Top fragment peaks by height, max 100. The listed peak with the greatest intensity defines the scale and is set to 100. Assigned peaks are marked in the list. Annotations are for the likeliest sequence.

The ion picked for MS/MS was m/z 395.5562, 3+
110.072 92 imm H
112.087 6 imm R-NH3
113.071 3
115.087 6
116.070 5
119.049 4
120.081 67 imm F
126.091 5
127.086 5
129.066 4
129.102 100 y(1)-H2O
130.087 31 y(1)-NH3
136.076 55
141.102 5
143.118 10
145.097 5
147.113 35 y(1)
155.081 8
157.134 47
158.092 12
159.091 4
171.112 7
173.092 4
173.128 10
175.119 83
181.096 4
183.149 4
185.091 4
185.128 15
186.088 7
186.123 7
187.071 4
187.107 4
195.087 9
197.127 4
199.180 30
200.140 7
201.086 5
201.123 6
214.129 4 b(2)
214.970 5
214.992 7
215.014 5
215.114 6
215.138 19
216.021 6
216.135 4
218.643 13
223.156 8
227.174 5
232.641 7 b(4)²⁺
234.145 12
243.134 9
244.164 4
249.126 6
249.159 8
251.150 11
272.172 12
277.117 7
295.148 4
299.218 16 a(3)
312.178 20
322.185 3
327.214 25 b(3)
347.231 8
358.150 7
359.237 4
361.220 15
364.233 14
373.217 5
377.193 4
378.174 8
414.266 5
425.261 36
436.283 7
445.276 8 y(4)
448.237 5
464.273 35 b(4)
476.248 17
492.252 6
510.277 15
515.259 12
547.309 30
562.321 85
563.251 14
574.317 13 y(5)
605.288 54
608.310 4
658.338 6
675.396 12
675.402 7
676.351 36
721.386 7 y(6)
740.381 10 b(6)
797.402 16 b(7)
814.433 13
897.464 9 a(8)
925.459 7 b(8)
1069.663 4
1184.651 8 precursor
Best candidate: RGLHFEGQLK, 99%
Modifications: none | Precursor mass error: +0.5 ppm | Matched intensity: 33% | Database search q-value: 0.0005 | From protein: Peptidase S9 prolyl oligopeptidase catalytic domain-containing protein (LOC100822560, I1HZM8) | Position in protein: 622-631 | Observed mass: 1183.647 Da

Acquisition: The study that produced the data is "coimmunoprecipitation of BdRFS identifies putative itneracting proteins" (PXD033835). The sample material stems from Brachypodium distachyon. The sample: material: leaf; health: healthy; extract: co-immunoprecipitation eluate, in-gel trypsin digest. The peptides result from digestion with trypsin. Mass spectrometer: Q Exactive HF. Multiply charged fragments may be listed at their singly charged m/z, since the data were charge-deconvoluted.